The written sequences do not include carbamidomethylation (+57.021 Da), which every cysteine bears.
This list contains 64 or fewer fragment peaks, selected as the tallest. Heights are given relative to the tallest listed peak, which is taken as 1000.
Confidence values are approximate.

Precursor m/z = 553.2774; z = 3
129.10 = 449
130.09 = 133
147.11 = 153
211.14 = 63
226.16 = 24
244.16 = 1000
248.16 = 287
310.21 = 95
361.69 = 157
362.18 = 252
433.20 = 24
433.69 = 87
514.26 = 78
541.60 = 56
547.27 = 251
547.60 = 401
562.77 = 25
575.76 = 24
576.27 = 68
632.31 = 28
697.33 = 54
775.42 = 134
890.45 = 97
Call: QYKNPHN(+0.98)GEVIETK (0.90)
Modifications: deamidation on N7 | Formula: C72H112N20O25 | Calculated mass: 1656.8107 Da | Mass error: -0.2 ppm | Explained intensity: 58% | Order taken from the database: Q1-N4, G8-E12
Peak assignments: 129.10 [y1-H2O]; 130.09 [y1-NH3]; 147.11 [y1]; 248.16 [y2]; 433.20 [b7-H2O^2]; 433.69 [b7-NH3^2]; 514.26 [y9^2]; 547.27 [parent-H2O^3]; 547.60 [parent-NH3^3]; 562.77 [y10^2]; 575.76 [b10-H2O^2]; 576.27 [b10-NH3^2]; 632.31 [b11-H2O^2]; 697.33 [b12-NH3^2]; 775.42 [y7]; 890.45 [y8]

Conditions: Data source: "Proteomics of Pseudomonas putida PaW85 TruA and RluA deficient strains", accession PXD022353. Sample origin: Pseudomonas putida KT2440. The sample: strain: PaW85 (KT2440 isogenic); material: whole cells; genotype: truA deletion; medium: M9 glucose + casamino acids; time: mid-log phase. Protein digestion was performed with trypsin. The instrument in this experiment was LTQ Orbitrap XL.